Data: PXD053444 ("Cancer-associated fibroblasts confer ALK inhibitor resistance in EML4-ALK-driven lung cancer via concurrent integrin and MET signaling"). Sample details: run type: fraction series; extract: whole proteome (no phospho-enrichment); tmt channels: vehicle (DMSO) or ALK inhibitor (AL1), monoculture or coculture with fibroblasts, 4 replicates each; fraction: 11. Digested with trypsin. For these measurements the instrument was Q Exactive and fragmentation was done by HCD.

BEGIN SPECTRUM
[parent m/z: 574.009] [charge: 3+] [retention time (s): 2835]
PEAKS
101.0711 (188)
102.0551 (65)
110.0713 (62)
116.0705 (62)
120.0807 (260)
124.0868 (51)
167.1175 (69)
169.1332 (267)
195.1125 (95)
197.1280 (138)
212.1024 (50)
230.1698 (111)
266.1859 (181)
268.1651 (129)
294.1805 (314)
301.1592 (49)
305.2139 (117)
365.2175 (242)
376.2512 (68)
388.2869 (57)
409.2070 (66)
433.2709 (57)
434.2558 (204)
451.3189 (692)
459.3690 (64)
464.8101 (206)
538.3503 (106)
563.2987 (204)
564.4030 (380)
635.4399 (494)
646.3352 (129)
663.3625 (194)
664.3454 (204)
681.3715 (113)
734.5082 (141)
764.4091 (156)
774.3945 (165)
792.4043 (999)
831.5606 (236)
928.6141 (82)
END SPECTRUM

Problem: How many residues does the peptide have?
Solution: It has 10 residues.

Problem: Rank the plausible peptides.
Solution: (+304.21)-EETQPPVALK(+304.21)
Certainty: 99%

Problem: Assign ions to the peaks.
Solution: 101.07 (imm. Q), 102.06 (imm. E), 167.12 (internal-PP-28), 169.13 (internal-PV-28), 195.11 (internal-PP), 197.13 (internal-PV), 268.17 (internal-PVA), 294.18 (internal-PPV), 305.21 (whole tag), 365.22 (internal-PPVA), 434.26 (b1), 451.32 (y1), 464.81 (y6^2), 563.30 (b2), 564.40 (y2), 635.44 (y3), 646.34 (b3-18), 664.35 (b3), 734.51 (y4), 764.41 (a4), 774.39 (b4-18), 792.40 (b4), 831.56 (y5), 928.61 (y6)

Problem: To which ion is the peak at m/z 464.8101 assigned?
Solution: The ion observed at m/z 464.8101 is y6^2. It represents the last 6 residues (PPVALK), charge 2+.

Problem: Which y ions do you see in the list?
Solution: y1, y2, y3, y4, y5 and y6.

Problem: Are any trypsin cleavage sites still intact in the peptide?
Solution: No.